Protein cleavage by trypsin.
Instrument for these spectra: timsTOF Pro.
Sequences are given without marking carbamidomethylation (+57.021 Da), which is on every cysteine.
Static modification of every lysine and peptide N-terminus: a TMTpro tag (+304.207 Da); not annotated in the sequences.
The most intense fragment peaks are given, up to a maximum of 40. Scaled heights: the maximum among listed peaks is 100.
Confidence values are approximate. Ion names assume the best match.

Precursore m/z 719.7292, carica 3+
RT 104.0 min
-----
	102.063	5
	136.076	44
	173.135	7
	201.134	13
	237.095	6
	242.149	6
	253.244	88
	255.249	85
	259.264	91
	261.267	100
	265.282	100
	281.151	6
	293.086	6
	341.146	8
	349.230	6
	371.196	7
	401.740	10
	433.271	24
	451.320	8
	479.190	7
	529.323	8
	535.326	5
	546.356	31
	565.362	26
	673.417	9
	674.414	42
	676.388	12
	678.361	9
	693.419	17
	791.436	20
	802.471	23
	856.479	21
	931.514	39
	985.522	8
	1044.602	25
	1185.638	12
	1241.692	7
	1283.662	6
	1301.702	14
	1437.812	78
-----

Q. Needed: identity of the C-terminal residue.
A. K, that is, lysine.

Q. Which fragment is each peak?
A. 451.320: y1 +K, 565.362: y2 +N, 693.419: y3 +Q, 856.479: y4 +Y, 985.522: y5 +E, 678.361: y8^2 +ELQ, 433.271: b1 +Q, 546.356: b2 +L, 674.414: b3 +Q, 802.471: b4 +Q, 931.514: b5 +E, 1044.602: b6 +L, 1301.702: b8 +QE, 676.388: y3-NH3, 529.323: b2-NH3, 136.076: immonium Y

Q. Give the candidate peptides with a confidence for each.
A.
1. QLQQELQEYQNK [secure]

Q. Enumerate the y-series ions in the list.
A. y1, y2, y3, y4, y5 and y8.

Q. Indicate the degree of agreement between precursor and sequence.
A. From the calculated m/z, 719.7314, an error of -3.0 ppm follows.

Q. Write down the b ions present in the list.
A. b1, b2, b3, b4, b5, b6 and b8.